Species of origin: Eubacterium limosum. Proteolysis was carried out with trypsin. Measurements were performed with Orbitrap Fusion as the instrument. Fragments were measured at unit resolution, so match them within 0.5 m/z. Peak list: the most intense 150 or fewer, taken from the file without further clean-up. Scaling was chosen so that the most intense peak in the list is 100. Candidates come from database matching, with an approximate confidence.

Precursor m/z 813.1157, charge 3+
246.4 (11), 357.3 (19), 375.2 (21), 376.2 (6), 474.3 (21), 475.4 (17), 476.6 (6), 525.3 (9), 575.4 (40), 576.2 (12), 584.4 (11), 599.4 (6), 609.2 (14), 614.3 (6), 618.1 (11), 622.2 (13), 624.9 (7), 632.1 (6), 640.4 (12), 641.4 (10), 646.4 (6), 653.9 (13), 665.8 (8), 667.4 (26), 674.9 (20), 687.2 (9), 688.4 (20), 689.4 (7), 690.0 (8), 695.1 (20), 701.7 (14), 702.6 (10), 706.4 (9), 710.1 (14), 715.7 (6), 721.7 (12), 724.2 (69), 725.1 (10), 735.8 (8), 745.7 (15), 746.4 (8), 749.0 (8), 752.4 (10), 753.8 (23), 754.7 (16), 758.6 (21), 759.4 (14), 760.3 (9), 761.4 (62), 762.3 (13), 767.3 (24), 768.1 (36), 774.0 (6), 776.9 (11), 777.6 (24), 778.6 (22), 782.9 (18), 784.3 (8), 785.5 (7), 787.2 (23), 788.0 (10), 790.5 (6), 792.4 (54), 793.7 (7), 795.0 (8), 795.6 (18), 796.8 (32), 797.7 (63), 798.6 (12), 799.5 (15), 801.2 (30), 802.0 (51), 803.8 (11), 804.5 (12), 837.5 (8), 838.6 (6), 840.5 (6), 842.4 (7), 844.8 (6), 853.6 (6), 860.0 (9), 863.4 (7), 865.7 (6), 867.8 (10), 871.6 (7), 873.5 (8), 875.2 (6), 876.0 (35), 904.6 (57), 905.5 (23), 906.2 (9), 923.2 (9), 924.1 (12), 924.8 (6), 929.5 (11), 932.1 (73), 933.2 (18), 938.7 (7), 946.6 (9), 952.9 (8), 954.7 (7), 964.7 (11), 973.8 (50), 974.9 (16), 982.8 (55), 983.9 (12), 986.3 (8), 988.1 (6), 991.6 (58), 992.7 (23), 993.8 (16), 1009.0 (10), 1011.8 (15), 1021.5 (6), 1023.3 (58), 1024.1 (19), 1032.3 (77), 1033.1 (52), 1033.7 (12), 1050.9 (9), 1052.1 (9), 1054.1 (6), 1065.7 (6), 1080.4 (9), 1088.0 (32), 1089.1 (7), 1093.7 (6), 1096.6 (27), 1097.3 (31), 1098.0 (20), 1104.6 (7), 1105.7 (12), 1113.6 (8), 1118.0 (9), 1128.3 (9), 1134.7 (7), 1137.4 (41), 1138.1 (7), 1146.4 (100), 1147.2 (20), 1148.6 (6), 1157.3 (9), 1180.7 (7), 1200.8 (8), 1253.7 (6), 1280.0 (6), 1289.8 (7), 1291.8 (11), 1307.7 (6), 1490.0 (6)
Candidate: VSGGLHGVGVSVVNALSSELTVEVK
ID confidence: 0.99
Molecular formula: C106H181N29O36
Error: +1.2 ppm
Backbone bonds with an ion: 15 of 24
Species: Eubacterium limosum
Precursor neutral mass: 2436.325 Da
Order not shown by the fragments: V1-G3, G4-G9, S11-V12, S18-E19
Annotation:
m/z 375.2: y3+
m/z 376.2: y3+ 13C
m/z 474.3: y4+
m/z 525.3: b12++
m/z 575.4: y5+
m/z 576.2: y5+ 13C
m/z 632.1: b14++
m/z 667.4: b15++
m/z 688.4: y6+
m/z 695.1: y13++
m/z 724.2: b16++
m/z 799.5: y7-H2O+
m/z 802.0: b18-H2O++
m/z 837.5: y16++
m/z 863.4: b10+
m/z 904.6: y8+
m/z 905.5: y8+ 13C
m/z 932.1: b20++
m/z 982.8: b21++
m/z 991.6: y9+
m/z 992.7: y9+ 13C
m/z 1023.3: b22-H2O++
m/z 1032.3: b22++
m/z 1096.6: b23++
m/z 1098.0: y22++
m/z 1104.6: y10+
m/z 1137.4: b24-H2O++
m/z 1146.4: b24++
m/z 1148.6: b13+
m/z 1289.8: y12+